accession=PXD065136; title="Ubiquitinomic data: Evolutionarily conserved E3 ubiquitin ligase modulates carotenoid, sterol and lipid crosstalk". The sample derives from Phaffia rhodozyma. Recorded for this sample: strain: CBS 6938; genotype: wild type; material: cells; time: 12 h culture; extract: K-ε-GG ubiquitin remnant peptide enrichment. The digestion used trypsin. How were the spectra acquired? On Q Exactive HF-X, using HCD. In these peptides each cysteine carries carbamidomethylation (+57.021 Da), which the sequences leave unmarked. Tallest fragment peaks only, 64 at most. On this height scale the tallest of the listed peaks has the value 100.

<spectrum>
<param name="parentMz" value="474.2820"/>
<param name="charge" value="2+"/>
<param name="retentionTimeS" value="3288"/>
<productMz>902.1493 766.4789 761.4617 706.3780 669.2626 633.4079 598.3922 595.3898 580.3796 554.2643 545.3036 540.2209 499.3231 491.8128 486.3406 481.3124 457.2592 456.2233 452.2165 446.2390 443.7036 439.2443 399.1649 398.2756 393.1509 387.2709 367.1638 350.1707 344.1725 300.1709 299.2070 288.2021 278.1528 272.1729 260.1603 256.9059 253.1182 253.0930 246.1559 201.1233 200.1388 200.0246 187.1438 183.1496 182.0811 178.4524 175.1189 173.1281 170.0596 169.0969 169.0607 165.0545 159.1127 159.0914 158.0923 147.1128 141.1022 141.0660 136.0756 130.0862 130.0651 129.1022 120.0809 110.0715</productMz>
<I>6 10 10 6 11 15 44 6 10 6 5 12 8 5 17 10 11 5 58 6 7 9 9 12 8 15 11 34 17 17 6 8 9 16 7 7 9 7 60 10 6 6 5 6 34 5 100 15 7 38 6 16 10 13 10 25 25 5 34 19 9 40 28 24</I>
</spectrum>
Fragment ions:
- y1, 182.0811
- y2, 253.1182
- y3, 350.1707
- b2, 200.1388
- b3, 299.2070
- b4, 398.2756
- b5, 499.3231
- b6, 598.3922
- b8, 766.4789
- b5-H2O, 481.3124
- b6-H2O, 580.3796
- immonium Y, 136.0756
Peptide: KAVVTVPAY, 0.99
Chemical formula: C45H74N10O12
Precursor mass error: +0.7 ppm
Matched intensity: 21%
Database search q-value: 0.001
Protein: non-chaperonin molecular chaperone ATPase (A0A0F7ST05)
Organism: Phaffia rhodozyma
Observed mass: 946.549 Da
Cleavage: one end was not made by the enzyme